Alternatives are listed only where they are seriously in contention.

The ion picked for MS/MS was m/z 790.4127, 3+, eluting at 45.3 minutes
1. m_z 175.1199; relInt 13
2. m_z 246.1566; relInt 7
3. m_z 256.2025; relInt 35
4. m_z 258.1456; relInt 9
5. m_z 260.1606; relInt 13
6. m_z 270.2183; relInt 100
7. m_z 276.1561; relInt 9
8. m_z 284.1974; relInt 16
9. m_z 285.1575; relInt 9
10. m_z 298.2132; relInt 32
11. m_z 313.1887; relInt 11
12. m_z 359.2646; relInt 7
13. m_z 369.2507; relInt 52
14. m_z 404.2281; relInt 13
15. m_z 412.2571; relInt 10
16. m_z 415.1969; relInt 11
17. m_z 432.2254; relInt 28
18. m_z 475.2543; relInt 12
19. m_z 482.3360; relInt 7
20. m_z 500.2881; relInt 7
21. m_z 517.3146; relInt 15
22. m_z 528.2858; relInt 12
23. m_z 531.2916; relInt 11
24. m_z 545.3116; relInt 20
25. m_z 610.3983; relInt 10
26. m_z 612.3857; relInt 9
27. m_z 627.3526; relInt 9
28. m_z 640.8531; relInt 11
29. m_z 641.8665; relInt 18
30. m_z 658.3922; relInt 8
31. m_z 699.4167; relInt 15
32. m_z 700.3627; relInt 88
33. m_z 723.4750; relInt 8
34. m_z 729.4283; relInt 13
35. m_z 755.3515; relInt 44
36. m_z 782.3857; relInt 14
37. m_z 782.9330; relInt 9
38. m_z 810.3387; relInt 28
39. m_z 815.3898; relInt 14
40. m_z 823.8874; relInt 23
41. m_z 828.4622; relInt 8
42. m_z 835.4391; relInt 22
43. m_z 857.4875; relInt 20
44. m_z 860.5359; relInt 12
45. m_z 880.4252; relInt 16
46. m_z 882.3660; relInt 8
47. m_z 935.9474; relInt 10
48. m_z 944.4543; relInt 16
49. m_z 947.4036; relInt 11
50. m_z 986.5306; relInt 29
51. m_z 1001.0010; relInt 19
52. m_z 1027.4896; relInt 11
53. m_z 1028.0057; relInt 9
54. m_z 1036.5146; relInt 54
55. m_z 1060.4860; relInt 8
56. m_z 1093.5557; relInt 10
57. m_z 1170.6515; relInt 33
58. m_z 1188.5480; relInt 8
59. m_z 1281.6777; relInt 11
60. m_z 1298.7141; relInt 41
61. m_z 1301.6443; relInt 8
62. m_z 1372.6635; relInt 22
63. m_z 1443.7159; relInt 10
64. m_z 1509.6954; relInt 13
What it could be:
- K(prop)LALQLHPDRNPDDPQAQEK: probable
Molecular formula: C102H165N31O34
Share of listed intensity explained: 50%
Cleavages seen: 10 of 19
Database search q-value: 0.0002
Protein: DnaJ homolog subfamily B member 11 (DNAJB11, Q9UBS4)
Residues: 47-66
Species: Homo sapiens
Measured neutral mass: 2368.216 Da
Residues whose order the peaks leave open: K1-L2, P8-D13, P15-Q16, A17-Q18, E19-K20
Marked peaks: a2 (270.2183), y6 (700.3627), y18^2 (1036.5146), b3 (369.2507), y13^2 (755.3515), b2 (298.2132), y14^2 (823.8874), b14^2 (835.4391), y17^2 (1001.0010), y15^2 (880.4252), y16^2 (944.4543), y7 (815.3898), y13 (1509.6954), b7 (860.5359), y4 (475.2543), int(ALQ) (313.1887), y16-17^2 (935.9474), b5 (610.3983), y2 (276.1561), y2-18 (258.1456), y18-17^2 (1028.0057), b6 (723.4750), b4 (482.3360)

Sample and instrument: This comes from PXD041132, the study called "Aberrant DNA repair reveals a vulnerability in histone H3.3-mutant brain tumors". The sample under study is from Homo sapiens. The sample: strain: U2OS; material: cells (histone gel bands from total extract). Digestion of the proteins employed trypsin. Acquisition details: instrument Q Exactive HF, fragmentation HCD.